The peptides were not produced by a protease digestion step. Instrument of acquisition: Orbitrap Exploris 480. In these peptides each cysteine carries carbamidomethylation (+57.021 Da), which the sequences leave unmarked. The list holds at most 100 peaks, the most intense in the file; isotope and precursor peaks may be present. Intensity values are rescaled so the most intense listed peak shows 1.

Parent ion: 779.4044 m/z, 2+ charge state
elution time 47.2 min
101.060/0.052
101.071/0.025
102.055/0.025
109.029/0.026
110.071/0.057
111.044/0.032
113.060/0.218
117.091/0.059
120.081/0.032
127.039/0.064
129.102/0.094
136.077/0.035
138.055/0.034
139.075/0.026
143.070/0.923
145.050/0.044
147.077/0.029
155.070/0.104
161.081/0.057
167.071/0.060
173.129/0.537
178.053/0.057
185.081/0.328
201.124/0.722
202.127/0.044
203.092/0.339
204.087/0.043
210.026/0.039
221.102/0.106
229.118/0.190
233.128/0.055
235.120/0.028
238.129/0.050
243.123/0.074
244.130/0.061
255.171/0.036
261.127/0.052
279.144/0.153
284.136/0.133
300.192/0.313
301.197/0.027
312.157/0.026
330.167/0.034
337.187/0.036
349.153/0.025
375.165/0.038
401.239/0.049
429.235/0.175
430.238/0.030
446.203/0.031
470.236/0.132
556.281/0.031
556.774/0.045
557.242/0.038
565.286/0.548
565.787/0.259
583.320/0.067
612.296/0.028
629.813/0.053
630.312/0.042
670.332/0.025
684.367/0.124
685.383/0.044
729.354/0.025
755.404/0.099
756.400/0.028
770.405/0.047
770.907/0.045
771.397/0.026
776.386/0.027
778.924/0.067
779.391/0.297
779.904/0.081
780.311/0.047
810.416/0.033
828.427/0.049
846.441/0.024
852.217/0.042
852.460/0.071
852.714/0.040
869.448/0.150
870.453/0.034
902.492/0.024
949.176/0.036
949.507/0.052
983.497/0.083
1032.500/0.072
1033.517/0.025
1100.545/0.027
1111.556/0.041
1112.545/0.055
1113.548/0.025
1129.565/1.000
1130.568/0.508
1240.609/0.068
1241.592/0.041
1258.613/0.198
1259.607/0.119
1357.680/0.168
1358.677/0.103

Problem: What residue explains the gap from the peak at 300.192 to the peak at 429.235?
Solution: A gap of 129.043 fits glutamate (E), residue mass 129.043.

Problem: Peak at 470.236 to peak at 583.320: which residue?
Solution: The gap equals 113.084 and corresponds to leucine or isoleucine (L/I), which has a residue mass of 113.084.

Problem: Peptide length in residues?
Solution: Residues: 14.

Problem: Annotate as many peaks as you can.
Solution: 147.077 [y1] | 284.136 [y2] | 470.236 [y4] | 583.320 [y5] | 684.367 [y6] | 755.404 [y7] | 869.448 [y8] | 1129.565 [y10] | 565.286 [y10^2+] | 1258.613 [y11] | 629.813 [y11^2+] | 1357.680 [y12] | 201.124 [b2] | 300.192 [b3] | 429.235 [b4] | 1111.556 [y10-18] | 1112.545 [y10-17] | 556.281 [y10-18^2+] | 556.774 [y10-17^2+] | 1241.592 [y11-17] | 670.332 [y12-18^2+] | 173.129 [a2] | 401.239 [a4] | 229.118 [internal-VE] | 349.153 [internal-YNA] | 375.165 [internal-PYN] | 446.203 [internal-PYNA] | 101.071 [imm(Q)] | 102.055 [imm(E)] | 110.071 [imm(H)] | 136.077 [imm(Y)] | 202.127 [b2 13C] | 301.197 [b3 13C] | 430.238 [b4 13C] | 565.787 [y10^2+ 13C] | 630.312 [y11^2+ 13C] | 870.453 [y8 13C] | 1113.548 [y10-17 13C] | 1130.568 [y10 13C] | 1259.607 [y11 13C] | 1358.677 [y12 13C]

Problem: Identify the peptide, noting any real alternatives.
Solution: TVVEPYNATLSVHQ
Confidence: 0.99

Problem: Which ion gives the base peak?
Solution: What appears at m/z 1129.565 is y10, namely the last 10 residues (PYNATLSVHQ), charge 1+.

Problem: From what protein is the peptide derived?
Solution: Tubulin beta-4A chain (TUBB4A, P04350), residues 178 to 191; the same sequence is also encoded elsewhere (other genes: 7).

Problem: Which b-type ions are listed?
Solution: b2, b3 and b4.

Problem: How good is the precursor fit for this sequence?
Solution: The calculated value is m/z 779.3990, and the resulting error is +6.9 ppm.